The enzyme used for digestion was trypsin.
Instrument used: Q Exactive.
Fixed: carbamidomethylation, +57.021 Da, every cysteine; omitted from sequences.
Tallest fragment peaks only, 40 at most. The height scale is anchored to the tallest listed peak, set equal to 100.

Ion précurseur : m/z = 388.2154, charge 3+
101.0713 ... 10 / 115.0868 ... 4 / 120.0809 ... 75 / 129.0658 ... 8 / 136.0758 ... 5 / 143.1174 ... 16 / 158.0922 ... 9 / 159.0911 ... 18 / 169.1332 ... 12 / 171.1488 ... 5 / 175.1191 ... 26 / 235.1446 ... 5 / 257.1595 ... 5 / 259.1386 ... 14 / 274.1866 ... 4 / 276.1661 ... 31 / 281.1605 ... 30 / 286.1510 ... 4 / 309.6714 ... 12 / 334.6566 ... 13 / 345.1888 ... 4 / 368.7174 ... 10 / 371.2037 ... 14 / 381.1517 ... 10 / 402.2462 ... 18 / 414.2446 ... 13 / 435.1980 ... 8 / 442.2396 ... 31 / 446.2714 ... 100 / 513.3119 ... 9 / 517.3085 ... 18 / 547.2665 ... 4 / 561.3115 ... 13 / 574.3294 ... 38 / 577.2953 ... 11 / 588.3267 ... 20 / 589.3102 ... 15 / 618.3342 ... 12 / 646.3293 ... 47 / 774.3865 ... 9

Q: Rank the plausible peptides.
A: VRDAFGAGLTR, 99%

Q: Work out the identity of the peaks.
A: 101.0713 is GA-CO internal | 120.0809 is b2-NH3++ | 129.0658 is GA internal | 158.0922 is y1-NH3 | 175.1191 is y1 | 259.1386 is y2-NH3 | 276.1661 is y2 | 286.1510 is b5-H2O++ | 371.2037 is b3 | 414.2446 is a4 | 442.2396 is b4 | 446.2714 is y4 | 517.3085 is y5 | 561.3115 is a5 | 574.3294 is y6 | 589.3102 is b5 | 618.3342 is a6 | 646.3293 is b6 | 774.3865 is b8

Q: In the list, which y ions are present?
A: y1, y2, y4, y5 and y6.

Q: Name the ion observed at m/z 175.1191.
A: Peak m/z 175.1191 -> y1: the last residue (R), charge 1+.

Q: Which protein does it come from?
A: Rhoptry protein ROP1 (TGRH88_049170, A0A7J6JXY5), residues 387 to 397; number of other genes with the same peptide: 1.

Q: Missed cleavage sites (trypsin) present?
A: No cut occurred after R2, so the count is 1.